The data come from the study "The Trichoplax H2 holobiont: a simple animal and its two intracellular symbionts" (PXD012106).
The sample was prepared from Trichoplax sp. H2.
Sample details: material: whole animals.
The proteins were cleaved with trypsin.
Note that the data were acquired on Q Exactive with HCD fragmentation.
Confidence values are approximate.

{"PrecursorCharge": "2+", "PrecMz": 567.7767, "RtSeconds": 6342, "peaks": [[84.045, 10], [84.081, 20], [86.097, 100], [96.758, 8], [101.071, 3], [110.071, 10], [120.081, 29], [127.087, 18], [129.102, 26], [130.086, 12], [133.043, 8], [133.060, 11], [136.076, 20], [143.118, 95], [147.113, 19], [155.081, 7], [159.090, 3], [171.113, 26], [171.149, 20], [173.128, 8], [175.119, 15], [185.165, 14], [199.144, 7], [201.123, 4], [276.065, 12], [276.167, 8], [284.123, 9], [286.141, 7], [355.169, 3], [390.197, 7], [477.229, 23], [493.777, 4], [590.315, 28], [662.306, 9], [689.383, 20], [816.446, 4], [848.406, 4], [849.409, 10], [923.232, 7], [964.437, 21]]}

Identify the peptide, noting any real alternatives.
GIDC(+57.02)VISGGEK
Match confidence: very high

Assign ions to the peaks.
84.045 Imm-E-H2O; 84.081 Imm-K-NH3; 86.097 Imm-L/I; 129.102 y1-H2O; 130.086 y1-NH3; 133.043 Imm-C(cam); 143.118 a2; 147.113 y1; 171.113 b2; 173.128 int IS-CO; 201.123 int IS; 276.065 int DC(+57.02); 286.141 b3; 390.197 y4; 477.229 y5; 590.315 y6; 689.383 y7; 849.409 y8; 964.437 y9

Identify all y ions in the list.
y1, y4, y5, y6, y7, y8 and y9.

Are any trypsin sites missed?
Zero.